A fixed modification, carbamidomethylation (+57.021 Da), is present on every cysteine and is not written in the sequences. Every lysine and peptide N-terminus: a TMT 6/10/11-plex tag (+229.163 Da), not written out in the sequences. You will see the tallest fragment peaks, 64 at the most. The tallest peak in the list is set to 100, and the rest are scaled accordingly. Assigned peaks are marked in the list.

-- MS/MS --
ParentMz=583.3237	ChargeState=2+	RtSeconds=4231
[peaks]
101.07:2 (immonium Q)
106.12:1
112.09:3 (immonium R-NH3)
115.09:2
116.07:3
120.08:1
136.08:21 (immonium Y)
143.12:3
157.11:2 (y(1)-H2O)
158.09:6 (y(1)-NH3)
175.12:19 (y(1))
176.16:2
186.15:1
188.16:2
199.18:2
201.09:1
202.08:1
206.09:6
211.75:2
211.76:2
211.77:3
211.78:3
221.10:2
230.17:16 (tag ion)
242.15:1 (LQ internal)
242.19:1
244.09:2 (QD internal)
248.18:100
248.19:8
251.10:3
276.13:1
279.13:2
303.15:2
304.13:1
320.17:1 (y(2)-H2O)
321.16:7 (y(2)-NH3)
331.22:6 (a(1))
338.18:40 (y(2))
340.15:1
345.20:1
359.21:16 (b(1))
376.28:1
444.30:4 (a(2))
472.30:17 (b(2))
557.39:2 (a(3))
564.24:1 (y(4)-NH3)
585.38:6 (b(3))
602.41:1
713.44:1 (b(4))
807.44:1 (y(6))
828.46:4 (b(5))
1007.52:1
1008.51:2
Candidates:
* ELLQDYR	99%
PTMs: only the fixed ones
Molecular formula: C49[13C]4H85N12[15N]O16
Theoretical neutral mass: 1164.6342 Da
Precursor error: -1.1 ppm
Matched intensity: 52%
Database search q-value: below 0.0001
Order not shown by the fragments: none

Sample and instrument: The sample was prepared from Drosophila melanogaster. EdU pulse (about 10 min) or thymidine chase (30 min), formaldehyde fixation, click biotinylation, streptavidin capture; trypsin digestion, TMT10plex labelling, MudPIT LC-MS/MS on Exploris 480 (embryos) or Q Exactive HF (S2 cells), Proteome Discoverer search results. Recorded for this sample: material: whole embryos; time: 3-5 h after egg laying (post-MZT); extract: iPOND streptavidin pull-down of EdU-labelled nascent chromatin; multiplexed conditions: EdU pulse and thymidine chase replicates. The protein sample was treated with trypsin for digestion. Fragmentation used: HCD.